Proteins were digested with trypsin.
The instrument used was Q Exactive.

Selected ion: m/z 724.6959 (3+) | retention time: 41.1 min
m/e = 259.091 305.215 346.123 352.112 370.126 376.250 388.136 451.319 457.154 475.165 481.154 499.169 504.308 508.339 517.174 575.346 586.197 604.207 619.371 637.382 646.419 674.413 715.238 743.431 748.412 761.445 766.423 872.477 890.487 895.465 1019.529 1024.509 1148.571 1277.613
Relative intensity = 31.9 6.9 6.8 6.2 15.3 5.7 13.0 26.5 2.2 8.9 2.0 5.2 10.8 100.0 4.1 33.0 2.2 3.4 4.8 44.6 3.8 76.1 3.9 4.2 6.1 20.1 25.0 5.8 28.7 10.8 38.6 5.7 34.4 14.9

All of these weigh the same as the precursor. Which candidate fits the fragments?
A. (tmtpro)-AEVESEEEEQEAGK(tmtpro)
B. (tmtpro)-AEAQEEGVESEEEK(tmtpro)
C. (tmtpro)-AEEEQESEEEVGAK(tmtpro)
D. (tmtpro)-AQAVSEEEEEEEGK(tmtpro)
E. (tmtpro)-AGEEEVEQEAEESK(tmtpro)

It is D, (tmtpro)-AQAVSEEEEEEEGK(tmtpro). Count the b and y ions that match: 3 for A, 2 for B, 2 for C, 15 for D and 2 for E.

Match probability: 99%
Explained peaks: 451.319 (y1); 508.339 (y2); 637.382 (y3); 766.423 (y4); 895.465 (y5); 1024.509 (y6); 376.250 (b1); 504.308 (b2); 575.346 (b3); 674.413 (b4); 761.445 (b5); 890.487 (b6); 1019.529 (b7); 1148.571 (b8); 1277.613 (b9); 619.371 (y3-H2O); 748.412 (y4-H2O); 743.431 (b5-H2O); 872.477 (b6-H2O); 646.419 (a4); 259.091 (int(EE)); 346.123 (int(SEE)); 370.126 (int(EEE-H2O)); 388.136 (int(EEE)); 475.165 (int(SEEE)); 517.174 (int(EEEE)); 305.215 (tag ion)